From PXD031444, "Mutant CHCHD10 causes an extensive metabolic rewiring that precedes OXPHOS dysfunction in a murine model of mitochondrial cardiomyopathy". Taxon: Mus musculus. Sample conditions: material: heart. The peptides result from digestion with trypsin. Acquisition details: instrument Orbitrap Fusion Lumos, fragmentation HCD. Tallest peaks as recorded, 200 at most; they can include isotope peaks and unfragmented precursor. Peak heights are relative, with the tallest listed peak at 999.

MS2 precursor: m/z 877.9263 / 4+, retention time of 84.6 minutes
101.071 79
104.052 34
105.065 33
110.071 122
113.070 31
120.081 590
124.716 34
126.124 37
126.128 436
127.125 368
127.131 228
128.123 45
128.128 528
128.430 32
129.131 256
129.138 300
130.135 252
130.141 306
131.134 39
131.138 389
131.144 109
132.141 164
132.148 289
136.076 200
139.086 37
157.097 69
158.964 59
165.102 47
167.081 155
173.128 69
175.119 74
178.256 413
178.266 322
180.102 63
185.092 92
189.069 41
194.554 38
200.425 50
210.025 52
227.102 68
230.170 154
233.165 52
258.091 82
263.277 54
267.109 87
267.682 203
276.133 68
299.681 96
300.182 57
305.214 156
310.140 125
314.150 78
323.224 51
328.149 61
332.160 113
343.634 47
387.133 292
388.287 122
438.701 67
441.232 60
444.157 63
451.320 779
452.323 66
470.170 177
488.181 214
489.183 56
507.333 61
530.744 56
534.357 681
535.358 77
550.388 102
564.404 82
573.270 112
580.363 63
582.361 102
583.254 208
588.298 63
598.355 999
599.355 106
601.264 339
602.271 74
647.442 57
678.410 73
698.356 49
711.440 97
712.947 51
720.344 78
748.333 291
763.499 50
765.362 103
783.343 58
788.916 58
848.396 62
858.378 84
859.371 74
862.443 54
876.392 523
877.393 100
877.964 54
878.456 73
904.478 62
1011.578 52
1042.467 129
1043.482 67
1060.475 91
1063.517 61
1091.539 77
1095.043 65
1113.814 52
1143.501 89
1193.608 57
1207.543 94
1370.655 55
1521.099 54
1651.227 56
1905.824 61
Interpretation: C[Carbamidomethyl]PETLFQPSFIGMESAGIHETTYNSIM[Oxidation]K[TMTpro], 90%
PTMs: carbamidomethylation on C1, oxidation on M27 and a TMTpro tag on K28 | Molecular formula: C148[13C]7H239N35[15N]2O49S3 | Mass error: +2.2 ppm | Intensity explained: 72% | Backbone bonds with an ion: 10 of 27 | Measured neutral mass: 3507.676 Da | Residues the ladder does not order: C1-P2, Q7-S9, I11-S25
Fragment assignments:
  598.355 y_2
  451.320 y_1
  534.357 y_2-CH4SO
  120.081 imm(F)
  128.128 tag reporter
  126.128 tag reporter
  131.138 tag reporter
  127.125 tag reporter
  601.264 b_5
  130.141 tag reporter
  129.138 tag reporter
  387.133 b_3
  748.333 b_6
  132.148 tag reporter
  129.131 tag reporter
  130.135 tag reporter
  127.131 tag reporter
  488.181 b_4
  583.254 b_5-H2O
  267.682 y_2-CH4SO++
  136.076 imm(Y)
  470.170 b_4-H2O
  132.141 tag reporter
  305.214 whole tag
  167.081 int(PS-H2O)
  1042.467 b_9-H2O
  310.140 int(PET-H2O)
  110.071 imm(H)
  332.160 int(PSF)
  573.270 a_5
  131.144 tag reporter
  599.355 y_2 M+1
  711.440 y_3
  299.681 y_2++
  1207.543 b_10
  185.092 int(PS)
  1060.475 b_9
  267.109 int(HE)
  858.378 b_7-H2O
  258.091 b_2
  101.071 imm(Q)
  314.150 int(PSF-H2O)
  535.358 y_2-CH4SO M+1
  859.371 b_7-NH3
  602.271 b_5 M+1
  157.097 int(PS-CO)
  227.102 int(PE)
  276.133 int(FQ)
  452.323 y_1 M+1
  588.298 int(PETLF)
  328.149 int(PET)
  441.232 int(PETL)
  647.442 y_3-CH4SO
  300.182 y_2++ M+1
  489.183 b_4 M+1
  1011.578 y_6-CH4SO
  128.123 tag reporter
  189.069 int(GM)
  131.134 tag reporter
  126.124 tag reporter
  104.052 imm(M)